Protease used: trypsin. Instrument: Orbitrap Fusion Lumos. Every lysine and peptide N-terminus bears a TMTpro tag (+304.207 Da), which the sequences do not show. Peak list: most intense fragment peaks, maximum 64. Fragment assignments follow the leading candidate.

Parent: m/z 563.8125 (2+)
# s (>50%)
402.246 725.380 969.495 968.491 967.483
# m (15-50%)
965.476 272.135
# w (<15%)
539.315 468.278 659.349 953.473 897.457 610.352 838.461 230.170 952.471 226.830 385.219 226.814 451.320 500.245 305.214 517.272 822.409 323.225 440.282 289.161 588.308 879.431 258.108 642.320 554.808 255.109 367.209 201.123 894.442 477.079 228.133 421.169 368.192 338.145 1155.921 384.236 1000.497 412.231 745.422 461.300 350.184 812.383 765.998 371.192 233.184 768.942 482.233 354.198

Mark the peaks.
289.161: y2 +NR; 402.246: y3 +L; 517.272: y4 +D; 588.308: y5 +A; 659.349: y6 +A; 468.278: b1 +Y; 539.315: b2 +A; 610.352: b3 +A; 725.380: b4 +D; 838.461: b5 +L; 272.135: y2-NH3; 384.236: y3-H2O; 385.219: y3-NH3; 500.245: y4-NH3; 642.320: y6-NH3; 440.282: a1; 554.808: parent-H2O 2+; 228.133: int(LN); 258.108: int(AAD); 371.192: int(AADL); 305.214: tag ion

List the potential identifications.
1. YAADLNR (confident)

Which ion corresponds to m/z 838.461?
Identity of m/z 838.461: b5 - the first 5 residues (YAADL), charge 1+.